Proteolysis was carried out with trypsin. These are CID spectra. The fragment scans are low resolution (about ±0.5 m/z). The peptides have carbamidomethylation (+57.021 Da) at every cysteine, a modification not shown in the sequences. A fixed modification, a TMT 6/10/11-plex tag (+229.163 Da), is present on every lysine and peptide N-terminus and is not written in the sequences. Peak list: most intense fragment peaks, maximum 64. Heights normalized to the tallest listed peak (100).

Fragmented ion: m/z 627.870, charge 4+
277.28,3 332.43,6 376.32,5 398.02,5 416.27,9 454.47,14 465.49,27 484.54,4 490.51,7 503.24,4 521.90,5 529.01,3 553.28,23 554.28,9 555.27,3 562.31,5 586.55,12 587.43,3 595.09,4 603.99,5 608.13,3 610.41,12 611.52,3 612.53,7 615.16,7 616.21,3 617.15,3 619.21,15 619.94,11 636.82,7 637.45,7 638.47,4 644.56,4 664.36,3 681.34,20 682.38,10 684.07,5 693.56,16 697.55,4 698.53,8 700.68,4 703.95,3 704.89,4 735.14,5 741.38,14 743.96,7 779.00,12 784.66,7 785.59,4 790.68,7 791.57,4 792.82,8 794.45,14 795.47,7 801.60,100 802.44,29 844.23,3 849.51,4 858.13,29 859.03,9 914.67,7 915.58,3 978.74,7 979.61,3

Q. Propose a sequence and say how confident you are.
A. NKLDLETLTDILQHQIR
ID confidence: 99%

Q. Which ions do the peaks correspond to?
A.
mz,ion
416.27,y3
454.47,y7 2+
465.49,b4 2+
553.28,y4
554.28,y4 M+1
562.31,y9 2+
586.55,b6 2+
619.21,y10 2+
681.34,y5
682.38,y5 M+1
693.56,b8 2+
741.38,b15 3+
743.96,b9 2+
779.00,b16 3+
794.45,y6
795.47,y6 M+1
801.60,b10 2+
858.13,b11 2+
914.67,b12 2+
978.74,b13 2+

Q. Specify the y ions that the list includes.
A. y3, y4, y5, y6, y7, y9 and y10.